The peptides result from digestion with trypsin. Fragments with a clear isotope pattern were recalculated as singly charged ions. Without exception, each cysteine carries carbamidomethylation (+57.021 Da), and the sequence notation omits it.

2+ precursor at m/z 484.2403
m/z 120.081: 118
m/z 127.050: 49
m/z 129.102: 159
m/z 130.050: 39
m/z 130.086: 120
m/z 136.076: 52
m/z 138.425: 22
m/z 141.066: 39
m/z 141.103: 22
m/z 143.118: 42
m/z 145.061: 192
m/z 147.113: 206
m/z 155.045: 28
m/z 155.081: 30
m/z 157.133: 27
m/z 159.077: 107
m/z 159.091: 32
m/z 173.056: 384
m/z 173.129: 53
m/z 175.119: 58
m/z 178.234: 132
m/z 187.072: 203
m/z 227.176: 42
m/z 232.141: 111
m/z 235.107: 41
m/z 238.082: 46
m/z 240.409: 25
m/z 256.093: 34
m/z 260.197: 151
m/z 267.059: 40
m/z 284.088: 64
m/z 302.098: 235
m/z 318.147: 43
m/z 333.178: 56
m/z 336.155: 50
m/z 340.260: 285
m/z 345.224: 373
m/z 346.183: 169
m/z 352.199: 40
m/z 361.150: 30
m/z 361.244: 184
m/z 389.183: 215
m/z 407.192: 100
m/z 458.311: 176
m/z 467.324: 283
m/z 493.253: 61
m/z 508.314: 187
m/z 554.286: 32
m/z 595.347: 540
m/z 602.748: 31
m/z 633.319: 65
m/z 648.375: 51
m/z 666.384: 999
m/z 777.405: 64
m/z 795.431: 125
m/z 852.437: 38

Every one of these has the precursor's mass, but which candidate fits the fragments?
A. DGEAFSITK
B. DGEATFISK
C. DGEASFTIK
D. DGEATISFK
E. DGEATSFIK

C fits best.

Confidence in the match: almost certain, 99%
Annotation: 666.384 = y6, 595.347 = y5, 173.056 = b2, 302.098 = b3, 147.113 = y1, 187.072 = int GE, 145.061 = a2, 508.314 = y4, 361.244 = y3, 129.102 = y1-H2O, 260.197 = y2, 795.431 = y7, 130.086 = y1-NH3, 120.081 = imm. F, 159.077 = int AS, 407.192 = int ASFT, 284.088 = b3-H2O, 777.405 = y7-H2O, 648.375 = y6-H2O, 336.155 = int SFT, 318.147 = int SFT-H2O, 235.107 = int SF, 141.066 = int AS-H2O, 852.437 = y8, 155.045 = b2-H2O